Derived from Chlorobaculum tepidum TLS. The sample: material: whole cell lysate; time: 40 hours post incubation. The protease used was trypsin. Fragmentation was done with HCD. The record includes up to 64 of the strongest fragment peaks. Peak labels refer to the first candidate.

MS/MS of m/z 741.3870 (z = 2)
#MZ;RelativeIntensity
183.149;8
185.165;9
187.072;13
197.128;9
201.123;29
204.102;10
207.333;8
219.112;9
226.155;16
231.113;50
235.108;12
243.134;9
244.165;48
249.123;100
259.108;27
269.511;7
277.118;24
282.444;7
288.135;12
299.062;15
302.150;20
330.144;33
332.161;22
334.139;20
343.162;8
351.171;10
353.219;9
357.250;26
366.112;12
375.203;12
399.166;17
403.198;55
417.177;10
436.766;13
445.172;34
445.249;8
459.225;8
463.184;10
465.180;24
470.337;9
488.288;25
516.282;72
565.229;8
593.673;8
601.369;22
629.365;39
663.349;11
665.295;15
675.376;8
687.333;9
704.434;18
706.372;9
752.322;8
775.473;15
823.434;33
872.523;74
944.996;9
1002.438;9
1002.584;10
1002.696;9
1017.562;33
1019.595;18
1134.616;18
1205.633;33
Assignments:
244.165  y2
357.250  y3
470.337  y4
704.434  y6
775.473  y7
872.523  y8
436.766  y8²⁺
1019.595  y9
1134.616  y10
277.118  b2
463.184  b4
226.155  y2-H2O
259.108  b2-H2O
330.144  b3-H2O
445.172  b4-H2O
249.123  a2
332.161  int(PAY)
334.139  int(FAD)
403.198  int(PAYA)
516.282  int(PAYAI)
629.365  int(PAYAIL)
Match: EFADFPAYAILPK
Probability: 0.99
Could also be: none close
Modified residues: none | Calculated monoisotopic mass: 1480.7602 Da | Precursor mass error: -0.5 ppm | Matched intensity: 53% | Bonds covered: 9 of 12 | Protein: Photosystem P840 reaction center, large subunit (CT2020, Q8KAY0) | Location: 345-357 | Measured neutral mass: 1480.759 Da | Residues the ladder does not order: E1-F2, Y8-A9, P12-K13